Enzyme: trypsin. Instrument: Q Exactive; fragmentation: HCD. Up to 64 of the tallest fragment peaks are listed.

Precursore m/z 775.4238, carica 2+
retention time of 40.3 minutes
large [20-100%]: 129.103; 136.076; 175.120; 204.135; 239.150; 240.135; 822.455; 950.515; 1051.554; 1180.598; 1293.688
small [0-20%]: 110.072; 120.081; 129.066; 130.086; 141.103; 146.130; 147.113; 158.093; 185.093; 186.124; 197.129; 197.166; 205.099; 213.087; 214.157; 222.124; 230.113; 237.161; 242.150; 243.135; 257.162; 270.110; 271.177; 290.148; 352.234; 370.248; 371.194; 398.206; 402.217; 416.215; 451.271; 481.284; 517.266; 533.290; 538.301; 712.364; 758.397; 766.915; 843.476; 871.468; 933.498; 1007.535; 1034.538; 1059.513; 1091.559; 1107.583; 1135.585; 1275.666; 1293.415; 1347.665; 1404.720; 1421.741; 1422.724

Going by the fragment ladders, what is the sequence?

With a charge of 2+, the precursor at m/z 775.4238 amounts to 1548.833 Da as a neutral molecule.

y ions, from the C-terminus, starting at water plus a proton (19.018):
y1 175.120: +156.102 = R
y3 451.271: +276.151 = a gap, perhaps L/I + Y
y4 538.301: +87.030 = S
y 822.455: +284.154 = a gap, perhaps Q + R
y 950.515: +128.060 = Q
y 1051.554: +101.039 = T
y 1180.598: +129.044 = E
y 1293.688: +113.090 = L/I
y 1421.741: +128.053 = Q
What is left from the last y ion to MH+: 128.10 = K

Stepping through the b ions from the N-terminus, beginning from a proton (1.007):
b2 257.162: +256.155 = a gap, perhaps K + Q
b3 370.248: +113.086 = L/I

These steps get as far as KQLETQ(284.154 Da)S(276.151 Da)R, leaving the gaps open. Read L as L or I.

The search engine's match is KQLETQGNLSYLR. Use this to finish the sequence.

The gap of 284.154 is GNL, calculated 284.148.
The gap of 276.151 is YL, calculated 276.147.
Calculated mass 1548.826 Da; observed 1548.833 Da.

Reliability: 0.99
Fragment assignments: 136.076 (imm(Y)) | 158.093 (y1-NH3) | 175.120 (y1) | 214.157 (internal QL-CO) | 230.113 (internal TQ) | 239.150 (b2-H2O) | 240.135 (b2-NH3) | 242.150 (internal QL) | 243.135 (internal LE) | 257.162 (b2) | 271.177 (y2-NH3) | 352.234 (b3-H2O) | 370.248 (b3) | 371.194 (internal QLE) | 451.271 (y3) | 481.284 (b4-H2O) | 517.266 (y9-H2O++) | 538.301 (y4) | 766.915 (prec-NH3++) | 822.455 (y7) | 933.498 (y8-NH3) | 950.515 (y8) | 1034.538 (y9-NH3) | 1051.554 (y9) | 1180.598 (y10) | 1275.666 (y11-H2O) | 1293.688 (y11) | 1404.720 (y12-NH3) | 1421.741 (y12)